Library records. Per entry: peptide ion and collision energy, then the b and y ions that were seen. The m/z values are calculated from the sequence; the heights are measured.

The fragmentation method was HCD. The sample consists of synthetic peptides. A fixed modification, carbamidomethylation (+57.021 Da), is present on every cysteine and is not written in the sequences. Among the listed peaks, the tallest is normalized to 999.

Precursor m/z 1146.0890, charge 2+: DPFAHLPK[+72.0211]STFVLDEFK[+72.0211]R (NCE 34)
> 175.119 137 y(1)
> 213.087 34 b(2)
> 360.155 102 b(3)
> 375.235 20 y(2)
> 431.193 128 b(4)
> 522.303 54 y(3)
> 568.251 327 b(5)
> 651.346 240 y(4)
> 681.336 272 b(6)
> 766.373 36 y(5)
> 805.925 38 y(12)^2
> 879.457 51 y(6)
> 930.996 35 y(14)^2
> 966.515 32 y(15)^2
> 978.525 31 y(7)
> 1088.575 58 y(17)^2
> 1125.594 67 y(8)
> 1226.642 41 y(9)
> 1313.652 84 b(11)
> 1313.674 84 y(10)
> 1513.790 47 y(11)
> 1610.842 999 y(12)
> 1723.927 182 y(13)
> 1860.985 26 y(14)

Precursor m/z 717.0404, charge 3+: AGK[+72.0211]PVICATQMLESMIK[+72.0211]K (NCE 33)
> 129.066 25 b(2)
> 147.113 149 y(1)
> 319.697 42 b(6)^2
> 329.182 999 b(3)
> 347.229 743 y(2)
> 426.235 50 b(4)
> 460.313 300 y(3)
> 525.303 357 b(5)
> 591.353 174 y(4)
> 638.387 383 b(6)
> 671.846 22 b(12)^2
> 678.385 538 y(5)
> 807.428 633 y(6)
> 901.946 17 b(16)^2
> 920.512 488 y(7)
> 1051.553 419 y(8)
> 1179.611 138 y(9)
> 1280.659 112 y(10)
> 1351.696 71 y(11)

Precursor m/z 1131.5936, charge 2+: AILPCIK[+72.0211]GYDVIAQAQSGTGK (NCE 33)
> 147.113 98 y(1)
> 185.128 689 b(2)
> 204.134 136 y(2)
> 298.213 118 b(3)
> 305.182 85 y(3)
> 362.203 227 y(4)
> 395.265 31 b(4)
> 449.235 535 y(5)
> 577.294 281 y(6)
> 648.331 639 y(7)
> 776.390 356 y(8)
> 847.427 999 y(9)
> 925.518 56 b(8)
> 960.511 490 y(10)
> 1059.579 315 y(11)
> 1088.581 39 b(9)
> 1174.606 438 y(12)
> 1337.670 251 y(13)
> 1394.691 996 y(14)
> 1594.807 478 y(15)
> 1707.891 139 y(16)

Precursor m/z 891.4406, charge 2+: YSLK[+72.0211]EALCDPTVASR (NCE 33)
> 175.119 107 y(1)
> 251.103 96 b(2)
> 262.151 52 y(2)
> 333.188 167 y(3)
> 364.187 15 b(3)
> 432.257 38 y(4)
> 564.303 58 b(4)
> 630.357 999 y(6)
> 693.345 31 b(5)
> 745.384 155 y(7)
> 764.383 31 b(6)

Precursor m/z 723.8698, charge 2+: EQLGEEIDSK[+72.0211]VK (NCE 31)
> 147.113 369 y(1)
> 246.181 125 y(2)
> 258.108 999 b(2)
> 371.193 131 b(3)
> 381.224 8 y(6)^2
> 428.214 55 b(4)
> 446.297 123 y(3)
> 533.329 453 y(4)
> 557.257 44 b(5)
> 595.319 83 y(10)^2
> 648.356 560 y(5)
> 686.299 22 b(6)
> 761.440 412 y(6)
> 799.383 7 b(7)
> 890.483 460 y(7)
> 1001.442 3 b(9)
> 1019.526 301 y(8)
> 1076.547 953 y(9)
> 1189.631 481 y(10)
> 1317.690 4 y(11)